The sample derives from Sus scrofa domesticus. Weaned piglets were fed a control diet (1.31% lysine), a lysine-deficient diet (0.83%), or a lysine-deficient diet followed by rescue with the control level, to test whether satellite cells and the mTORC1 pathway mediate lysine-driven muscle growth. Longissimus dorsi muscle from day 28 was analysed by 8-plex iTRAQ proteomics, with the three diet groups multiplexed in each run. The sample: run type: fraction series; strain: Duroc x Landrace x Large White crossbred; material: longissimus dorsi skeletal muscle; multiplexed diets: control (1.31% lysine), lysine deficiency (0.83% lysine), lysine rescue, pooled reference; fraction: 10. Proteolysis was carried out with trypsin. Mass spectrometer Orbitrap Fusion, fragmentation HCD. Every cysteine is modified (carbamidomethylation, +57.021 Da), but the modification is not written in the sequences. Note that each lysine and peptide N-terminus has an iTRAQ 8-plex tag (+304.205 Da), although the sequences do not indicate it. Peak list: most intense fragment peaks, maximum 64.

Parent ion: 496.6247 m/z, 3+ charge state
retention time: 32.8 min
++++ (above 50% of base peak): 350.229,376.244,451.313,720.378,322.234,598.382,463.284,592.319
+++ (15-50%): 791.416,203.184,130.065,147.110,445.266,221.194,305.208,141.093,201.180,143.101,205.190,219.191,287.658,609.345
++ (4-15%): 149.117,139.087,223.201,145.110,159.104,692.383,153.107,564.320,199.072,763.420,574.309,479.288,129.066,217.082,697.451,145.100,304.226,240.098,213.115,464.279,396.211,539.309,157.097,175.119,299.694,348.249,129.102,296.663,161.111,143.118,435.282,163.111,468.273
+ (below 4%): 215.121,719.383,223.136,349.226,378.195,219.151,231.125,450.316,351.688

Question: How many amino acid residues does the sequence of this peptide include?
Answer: Residue count: 8.

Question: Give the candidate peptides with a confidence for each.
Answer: {"ASEQAVFK": "99%"}

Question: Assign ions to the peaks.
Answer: 451.31 y1, 598.38 y2, 299.69 y2(2+), 697.45 y3, 349.23 y3(2+), 376.24 b1, 463.28 b2, 592.32 b3, 720.38 b4, 791.42 b5, 445.27 b2-H2O, 574.31 b3-H2O, 348.25 a1, 435.28 a2, 564.32 a3, 692.38 a4, 763.42 a5, 199.07 internal SE-H2O, 217.08 internal SE, 305.21 tag ion

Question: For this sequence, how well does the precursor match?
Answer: theoretical_mz=496.6274; error=-5.5 ppm.

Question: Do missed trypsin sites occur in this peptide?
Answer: Zero missed sites.

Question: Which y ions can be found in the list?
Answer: y1, y2 and y3.